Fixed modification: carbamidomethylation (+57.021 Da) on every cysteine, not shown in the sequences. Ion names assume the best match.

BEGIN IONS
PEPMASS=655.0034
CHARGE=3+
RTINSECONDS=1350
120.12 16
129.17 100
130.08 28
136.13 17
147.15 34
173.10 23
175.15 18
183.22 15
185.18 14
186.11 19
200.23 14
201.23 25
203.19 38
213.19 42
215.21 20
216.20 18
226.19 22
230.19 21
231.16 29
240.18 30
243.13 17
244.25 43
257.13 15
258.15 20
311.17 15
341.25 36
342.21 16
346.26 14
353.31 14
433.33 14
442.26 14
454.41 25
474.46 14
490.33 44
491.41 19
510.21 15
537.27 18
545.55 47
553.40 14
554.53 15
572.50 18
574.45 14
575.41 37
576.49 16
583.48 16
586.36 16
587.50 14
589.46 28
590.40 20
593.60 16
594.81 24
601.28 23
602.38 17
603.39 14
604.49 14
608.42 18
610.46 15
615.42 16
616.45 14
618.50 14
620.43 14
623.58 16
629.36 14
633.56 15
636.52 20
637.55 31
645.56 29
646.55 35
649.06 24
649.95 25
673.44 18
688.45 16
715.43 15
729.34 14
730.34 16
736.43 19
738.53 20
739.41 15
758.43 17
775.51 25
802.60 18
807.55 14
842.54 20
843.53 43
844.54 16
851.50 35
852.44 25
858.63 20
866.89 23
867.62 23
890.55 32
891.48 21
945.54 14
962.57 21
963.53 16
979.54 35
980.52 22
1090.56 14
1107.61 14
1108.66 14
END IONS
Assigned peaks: y1 at 147.15; y6 at 575.41; y7 at 688.45; y8 at 775.51; y9 at 890.55; y11(2+) at 553.40; y14(2+) at 738.53; y15(2+) at 802.60; b2 at 231.16; b6 at 729.34; b8 at 945.54; b9(2+) at 537.27; b10(2+) at 594.81; y1-H2O at 129.17; b2-H2O at 213.19; a2 at 203.19; y6 iso1 at 576.49; y9 iso1 at 891.48
Top candidate: TEEKLQESKDSLGSLGNK
Match probability: 0.99
Mass error: -1.1 ppm
Protein: Tropomyosin (A0A913XTS2)
Location: 60-77
Protein's organism: Exaiptasia diaphana
Precursor neutral mass: 1961.988 Da
Order taken from the database: T1-E2, L5-Q6, G13-N17

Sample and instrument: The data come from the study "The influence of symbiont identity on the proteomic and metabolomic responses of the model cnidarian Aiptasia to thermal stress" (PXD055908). Sample: Exaiptasia diaphana. The sample: material: host tissue fraction (symbionts removed). Digestion: trypsin. Fragmentation was carried out by HCD, with Orbitrap Fusion Lumos as the instrument. Fragments were measured at unit resolution, so match them within 0.5 m/z.